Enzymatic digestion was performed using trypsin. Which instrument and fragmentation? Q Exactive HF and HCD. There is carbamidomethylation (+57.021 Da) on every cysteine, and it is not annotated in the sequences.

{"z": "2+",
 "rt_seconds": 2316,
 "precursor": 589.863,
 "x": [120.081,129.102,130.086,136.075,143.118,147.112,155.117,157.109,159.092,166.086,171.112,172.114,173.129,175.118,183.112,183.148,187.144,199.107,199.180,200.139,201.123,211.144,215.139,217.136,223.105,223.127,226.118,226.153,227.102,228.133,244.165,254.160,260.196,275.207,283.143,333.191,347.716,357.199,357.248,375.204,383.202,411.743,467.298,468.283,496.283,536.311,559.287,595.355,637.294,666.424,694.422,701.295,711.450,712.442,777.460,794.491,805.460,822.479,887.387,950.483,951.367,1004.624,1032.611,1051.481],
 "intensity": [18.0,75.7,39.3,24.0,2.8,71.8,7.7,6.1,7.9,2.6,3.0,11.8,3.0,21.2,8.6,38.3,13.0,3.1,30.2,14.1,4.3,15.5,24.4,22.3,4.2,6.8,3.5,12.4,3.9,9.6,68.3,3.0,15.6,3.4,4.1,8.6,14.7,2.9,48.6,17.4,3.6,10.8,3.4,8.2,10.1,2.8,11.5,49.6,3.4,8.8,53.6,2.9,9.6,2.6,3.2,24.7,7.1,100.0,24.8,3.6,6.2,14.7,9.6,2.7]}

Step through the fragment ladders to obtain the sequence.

The neutral mass of the precursor (m/z 589.863, 2+) is 1177.711 Da.

y ions read from the C-terminal end; the starting point is water plus a proton (19.018):
y1 147.112: +128.094 = K
y2 260.196: +113.084 = L/I
y3 357.248: +97.052 = P
Beyond the last y ion, up to the whole peptide (MH+): 821.47 = a gap that this step does not resolve

For the b series, read from the N-terminus and start from a proton (1.007):
b2 254.160: +253.153 = possibly P + R
b3 383.202: +129.042 = E
b4 496.283: +113.081 = L/I
b5 595.355: +99.072 = V
b6 694.422: +99.067 = V
b7 822.479: +128.057 = Q
b9 1032.611: +210.132 = possibly L/I + P
MH+ less water exceeds the last b ion by 128.10, corresponding to K

Reading, N- to C-terminus: [253.153]ELVVQPLK (unresolved stretches are given as masses). I and L are not distinguished.

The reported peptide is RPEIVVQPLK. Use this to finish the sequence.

RP accounts for the 253.153 gap (calc. 253.154).
Calculated mass 1177.718 Da; observed 1177.711 Da.

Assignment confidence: very high
Marked peaks:
y1-H2O+: 129.102
y1-NH3+: 130.086
y1+: 147.112
int. PL-CO: 183.148
int. PE-CO: 199.107
int. VQ-CO: 200.139
int. PL: 211.144
int. QP: 226.118
int. PE: 227.102
int. VQ: 228.133
b2+: 254.160
y2+: 260.196
b6++: 347.716
y3+: 357.248
b3+: 383.202
b7++: 411.743
y4-H2O+: 467.298
y4-NH3+: 468.283
b4+: 496.283
b5+: 595.355
a6+: 666.424
b6+: 694.422
a7+: 794.491
b7-NH3+: 805.460
b7+: 822.479
a9+: 1004.624
b9+: 1032.611